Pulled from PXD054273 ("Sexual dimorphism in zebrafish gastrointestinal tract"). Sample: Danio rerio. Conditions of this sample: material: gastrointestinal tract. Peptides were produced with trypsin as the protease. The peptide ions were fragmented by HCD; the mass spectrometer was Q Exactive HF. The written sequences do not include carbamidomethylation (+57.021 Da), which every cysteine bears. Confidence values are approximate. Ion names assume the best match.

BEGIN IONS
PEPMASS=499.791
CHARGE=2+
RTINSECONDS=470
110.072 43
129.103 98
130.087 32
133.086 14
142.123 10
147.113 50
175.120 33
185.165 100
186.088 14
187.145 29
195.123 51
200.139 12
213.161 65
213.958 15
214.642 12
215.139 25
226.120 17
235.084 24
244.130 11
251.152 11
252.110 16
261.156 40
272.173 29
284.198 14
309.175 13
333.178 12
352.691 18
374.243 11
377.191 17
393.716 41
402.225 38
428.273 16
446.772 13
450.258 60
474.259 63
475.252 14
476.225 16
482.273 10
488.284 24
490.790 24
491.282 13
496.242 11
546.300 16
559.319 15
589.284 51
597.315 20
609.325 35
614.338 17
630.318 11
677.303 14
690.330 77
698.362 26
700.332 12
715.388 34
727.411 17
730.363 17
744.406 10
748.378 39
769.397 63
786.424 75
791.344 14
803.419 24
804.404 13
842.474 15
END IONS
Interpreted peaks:
175.120	y1
272.173	y2
428.273	y3
614.338	y5
715.388	y6
786.424	y7
393.716	y7²⁺
450.258	y8²⁺
213.161	b2
284.198	b3
727.411	b7
597.315	y5-NH3
698.362	y6-NH3
769.397	y7-NH3
185.165	a2
490.790	p-H2O²⁺
491.282	p-NH3²⁺
Call: VLATGERPR
Estimated confidence: 0.99
Intensity explained: 36%
Taxon: Danio rerio
Observed mass: 997.567 Da
Residues the ladder does not order: G5-E6